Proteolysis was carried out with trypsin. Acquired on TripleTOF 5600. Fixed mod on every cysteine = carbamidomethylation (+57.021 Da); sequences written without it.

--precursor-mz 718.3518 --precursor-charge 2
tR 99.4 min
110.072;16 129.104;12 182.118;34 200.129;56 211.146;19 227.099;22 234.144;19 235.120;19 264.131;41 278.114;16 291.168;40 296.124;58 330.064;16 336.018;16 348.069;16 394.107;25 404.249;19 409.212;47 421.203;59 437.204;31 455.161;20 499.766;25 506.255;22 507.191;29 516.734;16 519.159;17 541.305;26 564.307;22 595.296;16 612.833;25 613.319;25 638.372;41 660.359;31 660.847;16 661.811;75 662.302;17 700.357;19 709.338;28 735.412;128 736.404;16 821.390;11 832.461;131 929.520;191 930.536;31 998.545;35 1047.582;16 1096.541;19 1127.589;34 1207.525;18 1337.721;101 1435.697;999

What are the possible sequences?
#1 IPES[Phospho]PPPPHLGSK (prob. 99%)

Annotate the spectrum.
* 110.07 = immonium H
* 129.10 = y1-18
* 211.15 = b2
* 234.14 = y2
* 291.17 = y3
* 404.25 = y4
* 409.21 = b4-98
* 499.77 = y10-98(2+)
* 506.26 = b5-98
* 507.19 = b4
* 516.73 = b9(2+)
* 541.31 = y5
* 612.83 = y12-98(2+)
* 638.37 = y6
* 661.81 = y12(2+)
* 700.36 = b7-98
* 709.34 = p-18(2+)
* 735.41 = y7
* 832.46 = y8
* 929.52 = y9
* 998.55 = y10-98
* 1047.58 = b10-98
* 1127.59 = y11-98
* 1435.70 = p

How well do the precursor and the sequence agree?
The theoretical m/z is 718.3527, which gives an error of -1.2 ppm.